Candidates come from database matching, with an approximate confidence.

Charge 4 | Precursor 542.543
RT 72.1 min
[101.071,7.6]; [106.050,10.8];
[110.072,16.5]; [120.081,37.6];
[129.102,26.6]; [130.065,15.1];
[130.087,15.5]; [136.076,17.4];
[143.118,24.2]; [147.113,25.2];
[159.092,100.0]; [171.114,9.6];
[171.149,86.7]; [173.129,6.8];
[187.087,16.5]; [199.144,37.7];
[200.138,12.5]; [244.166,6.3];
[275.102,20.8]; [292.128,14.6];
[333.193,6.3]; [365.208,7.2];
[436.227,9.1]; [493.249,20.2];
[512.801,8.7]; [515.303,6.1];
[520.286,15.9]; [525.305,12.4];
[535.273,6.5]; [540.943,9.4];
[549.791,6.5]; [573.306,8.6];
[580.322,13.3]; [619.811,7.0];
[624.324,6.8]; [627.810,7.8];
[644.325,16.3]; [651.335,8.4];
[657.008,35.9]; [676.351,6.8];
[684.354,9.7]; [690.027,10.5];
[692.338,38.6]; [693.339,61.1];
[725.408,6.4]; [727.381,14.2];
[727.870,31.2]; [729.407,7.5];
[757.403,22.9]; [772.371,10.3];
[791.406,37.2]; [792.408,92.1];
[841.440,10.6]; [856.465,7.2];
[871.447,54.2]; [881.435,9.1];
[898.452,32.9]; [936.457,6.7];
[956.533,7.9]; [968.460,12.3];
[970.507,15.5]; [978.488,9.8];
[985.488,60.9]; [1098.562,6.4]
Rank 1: VVVVRCEGINISGNFYRNK 0.99
Modifications: none | Molecular formula: C95H155N29O27S | Monoisotopic mass: 2166.1368 Da | Stretches of unproven order: V3-N10, Y16-N18
Explained peaks: 120.081 imm. F | 129.102 y1-18 | 130.087 y1-17 | 136.076 imm. Y | 147.113 y1 | 171.149 a2 | 199.144 b2 | 493.249 y8^2 | 549.791 y9^2 | 580.322 y4 | 657.008 y17^3 | 690.027 y18^3 | 727.381 y5 | 841.440 y6 | 881.435 y7-17 | 898.452 y7 | 968.460 y8-17 | 985.488 y8 | 1098.562 y9

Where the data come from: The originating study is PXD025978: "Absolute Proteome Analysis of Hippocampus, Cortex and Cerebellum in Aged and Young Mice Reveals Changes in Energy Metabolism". Organism: Mus musculus. Sample conditions: strain: C57BL/10J; extract: SDS lysate, MED FASP LysC and trypsin digest. The digest was prepared with trypsin. For these measurements the instrument was Q Exactive HF and fragmentation was done by HCD.